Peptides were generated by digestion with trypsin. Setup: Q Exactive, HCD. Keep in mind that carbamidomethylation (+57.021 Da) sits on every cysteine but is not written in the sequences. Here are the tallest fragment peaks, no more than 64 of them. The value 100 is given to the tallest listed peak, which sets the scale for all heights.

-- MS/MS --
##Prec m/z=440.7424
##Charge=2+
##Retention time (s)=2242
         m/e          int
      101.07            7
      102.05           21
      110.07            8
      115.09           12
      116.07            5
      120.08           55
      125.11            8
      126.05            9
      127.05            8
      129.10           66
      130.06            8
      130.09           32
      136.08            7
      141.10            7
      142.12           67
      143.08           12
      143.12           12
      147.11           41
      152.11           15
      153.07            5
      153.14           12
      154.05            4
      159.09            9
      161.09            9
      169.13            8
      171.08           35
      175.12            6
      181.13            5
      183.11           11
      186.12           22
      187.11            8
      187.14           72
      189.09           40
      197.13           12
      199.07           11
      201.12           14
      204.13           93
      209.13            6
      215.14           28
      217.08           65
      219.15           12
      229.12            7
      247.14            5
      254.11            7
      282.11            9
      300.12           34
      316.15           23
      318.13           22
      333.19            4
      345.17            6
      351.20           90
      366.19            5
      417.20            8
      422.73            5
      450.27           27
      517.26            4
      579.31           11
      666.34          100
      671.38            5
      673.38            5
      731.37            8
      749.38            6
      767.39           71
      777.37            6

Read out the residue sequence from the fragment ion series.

The precursor appears at m/z 440.7424 with charge 2+; its neutral mass is 879.470 Da.

y ions in order from the C-terminus, measured from water plus a proton (19.018):
y1 147.11: +128.09 = K
y2 204.13: +57.02 = G
y3 351.20: +147.07 = F
y4 450.27: +99.07 = V
y5 579.31: +129.04 = E
y6 666.34: +87.03 = S
y7 767.39: +101.05 = T
MH+ minus the last y ion: 113.09 = L/I

The matched sequence, ITSEVFGK, has a theoretical mass of 879.470 Da. These steps cannot tell L from I.

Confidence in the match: 0.99
Identified fragments:
ion	m/z
immonium E	102.05
immonium F	120.08
y1-H2O	129.10
y1-NH3	130.09
y1	147.11
internal TS-CO	161.09
internal TS-H2O	171.08
y2-H2O	186.12
y2-NH3	187.11
a2	187.14
internal TS	189.09
b2-H2O	197.13
internal SE-H2O	199.07
internal EV-CO	201.12
y2	204.13
b2	215.14
internal SE	217.08
internal VF-CO	219.15
internal EV	229.12
internal VF	247.14
internal TSE-H2O	300.12
internal SEV	316.15
internal TSE	318.13
y3-H2O	333.19
y3	351.20
internal TSEV	417.20
y4	450.27
y5	579.31
y6	666.34
y7-H2O	749.38
y7	767.39